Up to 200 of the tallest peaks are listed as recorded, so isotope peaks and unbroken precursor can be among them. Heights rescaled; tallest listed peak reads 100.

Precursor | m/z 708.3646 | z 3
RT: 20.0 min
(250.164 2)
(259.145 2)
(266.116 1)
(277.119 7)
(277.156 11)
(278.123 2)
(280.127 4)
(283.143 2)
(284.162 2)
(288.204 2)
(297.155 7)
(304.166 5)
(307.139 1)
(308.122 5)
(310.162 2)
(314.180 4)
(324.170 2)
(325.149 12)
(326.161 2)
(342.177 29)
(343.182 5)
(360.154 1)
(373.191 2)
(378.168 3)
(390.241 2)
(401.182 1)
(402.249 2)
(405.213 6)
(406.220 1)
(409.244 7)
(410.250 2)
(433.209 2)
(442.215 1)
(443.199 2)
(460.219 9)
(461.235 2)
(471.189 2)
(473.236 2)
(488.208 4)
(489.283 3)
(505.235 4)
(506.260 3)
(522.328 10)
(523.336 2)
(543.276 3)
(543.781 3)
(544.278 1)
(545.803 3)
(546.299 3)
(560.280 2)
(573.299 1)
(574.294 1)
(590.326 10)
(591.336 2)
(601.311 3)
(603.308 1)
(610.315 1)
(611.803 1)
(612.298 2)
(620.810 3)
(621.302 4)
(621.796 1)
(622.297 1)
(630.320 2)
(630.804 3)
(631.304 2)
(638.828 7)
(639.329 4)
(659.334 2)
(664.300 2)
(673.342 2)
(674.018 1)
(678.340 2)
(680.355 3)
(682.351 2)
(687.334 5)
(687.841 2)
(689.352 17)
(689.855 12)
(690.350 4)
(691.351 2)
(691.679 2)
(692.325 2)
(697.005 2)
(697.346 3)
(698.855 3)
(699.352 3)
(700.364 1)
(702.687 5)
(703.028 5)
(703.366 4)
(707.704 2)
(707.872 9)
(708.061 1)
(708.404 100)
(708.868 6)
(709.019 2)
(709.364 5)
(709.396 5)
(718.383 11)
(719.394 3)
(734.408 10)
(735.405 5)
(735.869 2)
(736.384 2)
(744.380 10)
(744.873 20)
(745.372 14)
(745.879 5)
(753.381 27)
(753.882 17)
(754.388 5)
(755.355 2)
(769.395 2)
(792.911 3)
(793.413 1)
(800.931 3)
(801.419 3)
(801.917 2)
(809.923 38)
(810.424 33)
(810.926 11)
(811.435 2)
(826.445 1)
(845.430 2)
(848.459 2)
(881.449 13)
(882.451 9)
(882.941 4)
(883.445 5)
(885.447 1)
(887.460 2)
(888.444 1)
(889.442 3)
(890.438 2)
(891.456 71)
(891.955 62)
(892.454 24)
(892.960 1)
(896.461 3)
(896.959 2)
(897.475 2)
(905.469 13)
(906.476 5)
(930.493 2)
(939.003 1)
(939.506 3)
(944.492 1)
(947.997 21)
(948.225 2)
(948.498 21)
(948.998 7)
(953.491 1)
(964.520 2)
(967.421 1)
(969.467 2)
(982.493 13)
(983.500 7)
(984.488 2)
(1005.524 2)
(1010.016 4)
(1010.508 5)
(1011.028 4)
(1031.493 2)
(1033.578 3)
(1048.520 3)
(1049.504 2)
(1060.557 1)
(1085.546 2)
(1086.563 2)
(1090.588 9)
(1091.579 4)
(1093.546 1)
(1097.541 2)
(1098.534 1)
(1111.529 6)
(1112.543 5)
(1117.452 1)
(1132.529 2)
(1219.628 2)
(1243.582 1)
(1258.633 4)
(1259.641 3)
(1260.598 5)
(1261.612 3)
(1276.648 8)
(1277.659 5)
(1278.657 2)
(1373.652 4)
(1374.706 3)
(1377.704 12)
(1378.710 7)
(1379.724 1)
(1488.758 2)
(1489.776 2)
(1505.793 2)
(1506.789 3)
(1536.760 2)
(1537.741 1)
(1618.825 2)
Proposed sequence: NNIYIQTGEGKGNPDLYVK [near certain]
PTMs: none; Molecular formula: C94H147N25O31; Calculated monoisotopic mass: 2122.0695 Da; Precursor error: +1.2 ppm; Bonds covered: 14 of 18; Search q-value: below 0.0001
Identified fragments: 277.156 [internal IY]; 314.180 [a3]; 324.170 [b3-H2O]; 325.149 [b3-NH3]; 342.177 [b3]; 343.182 [b3 13C]; 405.213 [internal YIQ]; 406.220 [internal YIQ 13C]; 409.244 [y3]; 410.250 [y3 13C]; 488.208 [b4-NH3]; 505.235 [b4]; 506.260 [internal YIQT]; 522.328 [y4]; 523.336 [y4 13C]; 545.803 [y10^2+]; 601.311 [y11-H2O^2+]; 610.315 [y11^2+]; 630.320 [y12-NH3^2+]; 638.828 [y12^2+]; 639.329 [y12^2+ 13C]; 680.355 [y13-H2O^2+]; 689.352 [y13^2+]; 689.855 [y13^2+ 13C]; 690.350 [y13^2+ 13C2]; 702.687 [parent-NH3^3+]; 703.028 [parent-NH3^3+ 13C]; 703.366 [parent-NH3^3+ 13C2]; 734.408 [y6]; 735.405 [y6 13C]; 744.380 [y14-H2O^2+]; 744.873 [y14-NH3^2+]; 745.372 [y14-NH3^2+ 13C]; 745.879 [y14-NH3^2+ 13C2]; 753.381 [y14^2+]; 753.882 [y14^2+ 13C]; 754.388 [y14^2+ 13C2]; 801.419 [y15-NH3^2+]; 801.917 [y15-NH3^2+ 13C]; 809.923 [y15^2+]; 810.424 [y15^2+ 13C]; 810.926 [y15^2+ 13C2]; 811.435 [y15^2+ 13C3]; 848.459 [y7]; 882.941 [y16-NH3^2+]; 883.445 [y16-NH3^2+ 13C]; 887.460 [y8-H2O]; 888.444 [y8-NH3]; 891.456 [y16^2+]; 891.955 [y16^2+ 13C]; 892.454 [y16^2+ 13C2]; 892.960 [y16^2+ 13C3]; 905.469 [y8]; 906.476 [y8 13C]; 939.003 [y17-H2O^2+]; 939.506 [y17-H2O^2+ 13C]; 947.997 [y17^2+]; 948.498 [y17^2+ 13C]; 948.998 [y17^2+ 13C2]; 1033.578 [y9]; 1090.588 [y10]; 1219.628 [y11]; 1258.633 [y12-H2O]; 1259.641 [y12-H2O 13C]; 1276.648 [y12]; 1277.659 [y12 13C]; 1278.657 [y12 13C2]; 1377.704 [y13]; 1378.710 [y13 13C]; 1379.724 [y13 13C2]; 1618.825 [y15]
Probable second peptide in the scan: GVFETYQTSNLR/2 at m/z 707.86, with 288.204 [y2]; 304.166 [b3]; 433.209 [b4]; 590.326 [y5]; 718.383 [y6]; 881.449 [y7]; 982.493 [y8]; 1111.529 [y9]

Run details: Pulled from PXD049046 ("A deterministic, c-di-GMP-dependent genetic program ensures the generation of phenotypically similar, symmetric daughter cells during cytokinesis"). Taxonomy: Myxococcus xanthus. Sample conditions: material: cells; treatment: biotin 100 µM and cephalexin 35 µg/ml; time: 4 h; medium: 1% CTT liquid medium; extract: streptavidin enrichment of biotinylated proteins, on-bead tryptic digest. The digestion used trypsin. Run on Orbitrap Exploris 480, fragmented with HCD.